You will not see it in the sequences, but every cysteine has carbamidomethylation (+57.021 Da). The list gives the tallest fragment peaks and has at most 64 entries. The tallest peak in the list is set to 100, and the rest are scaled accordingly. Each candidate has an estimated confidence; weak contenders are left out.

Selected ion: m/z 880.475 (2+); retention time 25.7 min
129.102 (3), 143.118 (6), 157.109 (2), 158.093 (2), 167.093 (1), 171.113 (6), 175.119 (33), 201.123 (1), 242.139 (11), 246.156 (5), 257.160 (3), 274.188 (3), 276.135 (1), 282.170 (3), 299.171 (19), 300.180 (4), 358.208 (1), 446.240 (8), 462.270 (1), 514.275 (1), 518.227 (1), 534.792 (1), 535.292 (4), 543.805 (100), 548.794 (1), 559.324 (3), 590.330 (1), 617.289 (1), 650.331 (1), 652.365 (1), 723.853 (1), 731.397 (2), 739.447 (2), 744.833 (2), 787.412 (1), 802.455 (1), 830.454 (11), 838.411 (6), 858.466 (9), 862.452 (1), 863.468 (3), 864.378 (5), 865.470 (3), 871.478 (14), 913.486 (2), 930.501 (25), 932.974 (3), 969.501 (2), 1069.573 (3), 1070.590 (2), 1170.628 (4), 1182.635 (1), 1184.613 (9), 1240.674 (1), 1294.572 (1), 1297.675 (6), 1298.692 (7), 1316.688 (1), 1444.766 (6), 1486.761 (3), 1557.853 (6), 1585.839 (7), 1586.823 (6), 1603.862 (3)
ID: AVQFIDRPGSVQSTVR (99%)
PTMs: none
Chemical formula: C76H126N24O24
Theoretical neutral mass: 1758.9377 Da
Intensity explained: 74%
Protein match: Peptidase, M16 (Pitrilysin) family (MXAN_1624, Q1DBU7)
Location: 276-291
Taxon: Myxococcus xanthus
Order not shown by the fragments: A1-V2, P8-V11, S13-T14
Ions assigned: a2 143.12, y1-H2O 157.11, y1-NH3 158.09, b2 171.11, y1 175.12, int TV 201.12, y2-NH3 257.16, y2 274.19, int QF 276.14, b3 299.17, y3-NH3 358.21, b4 446.24, y4 462.27, y10-NH3++ 535.29, y10++ 543.81, b5 559.32, y5 590.33, y13++ 731.40, a7 802.46, b7 830.45, prec-H2O++ 871.48, y9 930.50, y10-NH3 1069.57, b11 1170.63, y11-NH3 1184.61, b12 1298.69, y13-NH3 1444.77, b14 1486.76, b15 1585.84

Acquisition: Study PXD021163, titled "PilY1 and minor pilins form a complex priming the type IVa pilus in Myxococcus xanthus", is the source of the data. Material from Myxococcus xanthus DK 1622 was analysed. The sample: strain: DK1622 derivative. Peptides were produced with trypsin as the protease. The instrument in this experiment was Q Exactive.